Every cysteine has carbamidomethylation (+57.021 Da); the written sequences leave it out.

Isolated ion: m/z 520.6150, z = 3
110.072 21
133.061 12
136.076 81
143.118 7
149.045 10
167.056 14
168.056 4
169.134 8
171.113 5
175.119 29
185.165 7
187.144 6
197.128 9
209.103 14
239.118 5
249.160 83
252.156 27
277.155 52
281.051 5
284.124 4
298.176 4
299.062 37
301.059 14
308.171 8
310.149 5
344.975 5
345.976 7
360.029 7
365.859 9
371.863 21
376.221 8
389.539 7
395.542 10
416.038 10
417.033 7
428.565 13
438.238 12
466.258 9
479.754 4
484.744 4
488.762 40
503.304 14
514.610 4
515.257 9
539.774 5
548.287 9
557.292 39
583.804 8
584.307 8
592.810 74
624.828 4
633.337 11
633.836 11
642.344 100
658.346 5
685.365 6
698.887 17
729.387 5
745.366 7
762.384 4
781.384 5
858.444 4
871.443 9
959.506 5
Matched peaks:
- 110.072: immonium H
- 136.076: immonium Y
- 143.118: internal-VA-CO
- 171.113: internal-VA
- 175.119: y1
- 209.103: internal-AH
- 249.160: a2
- 252.156: y4++
- 277.155: b2
- 308.171: internal-VAH
- 310.149: internal-AHT
- 376.221: b3
- 395.542: y11+++
- 428.565: y12+++
- 438.238: y8++
- 466.258: y13+++
- 479.754: y9-H2O++
- 488.762: y9++
- 503.304: y4
- 514.610: precursor-H2O+++
- 548.287: y10-H2O++
- 557.292: y10++
- 583.804: y11-H2O++
- 584.307: y11-H2O++ isotope
- 592.810: y11++
- 633.337: y12-H2O++
- 633.836: y12-NH3++
- 642.344: y12++
- 685.365: b6
- 698.887: y13++
- 745.366: y7-NH3
- 762.384: y7
- 858.444: y8-NH3
ID: YLVAHTLSGDTARR
Match confidence: high
Elemental formula: C67H110N22O21
Monoisotopic mass: 1558.8216 Da
Mass error: +1.0 ppm
Explained intensity: 74%
Protein: Pyruvate kinase (pykA, Q0RH54)
Protein's organism: Frankia alni
Precursor neutral mass: 1558.823 Da
Stretches of unproven order: S8-D10, T11-R13

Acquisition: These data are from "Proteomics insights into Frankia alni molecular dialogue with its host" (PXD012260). This one is from Frankia alni ACN14a. Proteolysis: trypsin. Data acquired on Q Exactive.